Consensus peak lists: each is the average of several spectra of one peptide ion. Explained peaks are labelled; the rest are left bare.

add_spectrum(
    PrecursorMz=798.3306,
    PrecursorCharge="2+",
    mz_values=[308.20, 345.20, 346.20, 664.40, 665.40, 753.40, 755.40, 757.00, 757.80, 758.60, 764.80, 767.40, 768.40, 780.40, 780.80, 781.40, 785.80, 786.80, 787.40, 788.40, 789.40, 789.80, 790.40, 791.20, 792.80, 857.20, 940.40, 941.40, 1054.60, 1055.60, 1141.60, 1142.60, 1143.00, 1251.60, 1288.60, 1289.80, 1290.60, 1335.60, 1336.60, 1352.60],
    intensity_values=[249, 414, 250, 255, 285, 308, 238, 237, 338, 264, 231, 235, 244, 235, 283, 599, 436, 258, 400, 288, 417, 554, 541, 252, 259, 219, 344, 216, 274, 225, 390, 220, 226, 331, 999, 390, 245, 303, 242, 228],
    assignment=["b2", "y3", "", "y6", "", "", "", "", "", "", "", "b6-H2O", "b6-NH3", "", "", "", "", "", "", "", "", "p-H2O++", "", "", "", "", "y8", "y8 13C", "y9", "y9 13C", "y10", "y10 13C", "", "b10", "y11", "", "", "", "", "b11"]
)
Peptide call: FC(cam)FSNEM(ox)STMTPK [firm]
Mods: carbamidomethylation on C2 and oxidation on M7 | Chemical formula: C67H102N16O23S3 | Theoretical neutral mass: 1594.6466 Da | Bonds covered: 7 of 12 | Order not shown by the fragments: F1-C2, E6-M7, S8-M10, P12-K13

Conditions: This sample is of Danio rerio origin. Acquired with CID fragmentation. MS2 resolution: low (0.5 m/z tolerance).